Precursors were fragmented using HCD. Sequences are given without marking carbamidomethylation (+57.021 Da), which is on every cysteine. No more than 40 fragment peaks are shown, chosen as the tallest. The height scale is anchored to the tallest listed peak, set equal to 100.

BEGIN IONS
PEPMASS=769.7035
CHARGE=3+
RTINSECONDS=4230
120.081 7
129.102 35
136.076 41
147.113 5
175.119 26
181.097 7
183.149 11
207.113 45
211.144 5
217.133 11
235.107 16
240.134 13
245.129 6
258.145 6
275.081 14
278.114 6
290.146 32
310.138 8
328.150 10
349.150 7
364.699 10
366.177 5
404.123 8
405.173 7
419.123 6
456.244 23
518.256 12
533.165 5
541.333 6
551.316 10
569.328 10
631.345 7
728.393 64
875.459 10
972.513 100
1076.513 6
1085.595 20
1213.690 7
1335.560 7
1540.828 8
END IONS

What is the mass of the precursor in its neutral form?
The expression (m/z − 1.00728) × 3 evaluates to 2306.089 Da.

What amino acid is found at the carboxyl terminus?
R (arginine).

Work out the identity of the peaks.
imm F (120.08) | imm Y (136.08) | y_1 (175.12) | internal-LP-28 (183.15) | a_2 (207.11) | internal-LP (211.14) | internal-PF-28 (217.13) | b_2 (235.11) | internal-EK-18 (240.13) | internal-PF (245.13) | internal-EK (258.15) | internal-NC (275.08) | internal-YN (278.11) | y_2 (290.15) | internal-EPT-18 (310.14) | internal-EPT (328.15) | b_3 (349.15) | y_6^2 (364.70) | internal-NCE (404.12) | y_3 (405.17) | internal-CEE (419.12) | internal-PTEK (456.24) | y_4 (518.26) | internal-NCEE (533.17) | internal-PTEKL (569.33) | y_5 (631.35) | y_6 (728.39) | y_7 (875.46) | y_8 (972.51) | y_9 (1085.60) | y_10 (1213.69) | y_13 (1540.83)

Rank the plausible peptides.
AYNCEEPTEKLPFPIIDDR - firm

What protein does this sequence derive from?
Peroxiredoxin-6 (PRDX6, P30041), residues 88 to 106.